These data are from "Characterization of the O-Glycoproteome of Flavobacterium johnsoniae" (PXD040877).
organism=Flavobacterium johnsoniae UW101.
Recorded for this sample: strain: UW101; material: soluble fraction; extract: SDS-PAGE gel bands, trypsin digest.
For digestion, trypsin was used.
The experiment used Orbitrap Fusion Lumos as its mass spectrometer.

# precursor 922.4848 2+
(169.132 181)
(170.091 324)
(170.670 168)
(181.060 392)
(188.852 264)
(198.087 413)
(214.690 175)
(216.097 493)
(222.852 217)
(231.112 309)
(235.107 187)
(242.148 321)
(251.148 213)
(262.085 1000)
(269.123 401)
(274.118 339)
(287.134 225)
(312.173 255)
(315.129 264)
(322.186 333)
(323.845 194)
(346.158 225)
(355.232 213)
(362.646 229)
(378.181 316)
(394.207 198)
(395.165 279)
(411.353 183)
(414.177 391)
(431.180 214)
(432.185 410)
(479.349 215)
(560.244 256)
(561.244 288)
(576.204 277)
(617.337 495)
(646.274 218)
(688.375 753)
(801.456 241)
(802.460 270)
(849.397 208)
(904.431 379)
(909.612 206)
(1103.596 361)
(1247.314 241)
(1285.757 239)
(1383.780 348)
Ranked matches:
#1 NM[Oxidation]AQDIQLLIAHLGYK | highly likely, 90%
Modified residues: oxidation on M2
Chemical formula: C82H134N22O24S
Precursor mass error: -6.0 ppm
Matched intensity: 33%
Backbone bonds with an ion: 6 of 15
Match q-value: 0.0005
From protein: Alpha/beta hydrolase fold protein (Fjoh_3105, A5FF96)
Location: 87-102
Observed mass: 1842.955 Da
Fragment matches:
(169.132 181) [?]
(170.091 324) [?]
(170.670 168) [?]
(181.060 392) [?]
(188.852 264) [?]
(198.087 413) [b2-CH4SO]
(214.690 175) [?]
(216.097 493) [?]
(222.852 217) [?]
(231.112 309) [?]
(235.107 187) [?]
(242.148 321) [?]
(251.148 213) [?]
(262.085 1000) [b2]
(269.123 401) [b3-CH4SO]
(274.118 339) [?]
(287.134 225) [?]
(312.173 255) [?]
(315.129 264) [AQD internal]
(322.186 333) [IAH internal]
(323.845 194) [?]
(346.158 225) [?]
(355.232 213) [IQL internal]
(362.646 229) [?]
(378.181 316) [?]
(394.207 198) [?]
(395.165 279) [?]
(411.353 183) [?]
(414.177 391) [?]
(431.180 214) [?]
(432.185 410) [?]
(479.349 215) [?]
(560.244 256) [?]
(561.244 288) [?]
(576.204 277) [b5]
(617.337 495) [y5]
(646.274 218) [?]
(688.375 753) [y6]
(801.456 241) [y7]
(802.460 270) [?]
(849.397 208) [?]
(904.431 379) [?]
(909.612 206) [?]
(1103.596 361) [?]
(1247.314 241) [?]
(1285.757 239) [?]
(1383.780 348) [y12]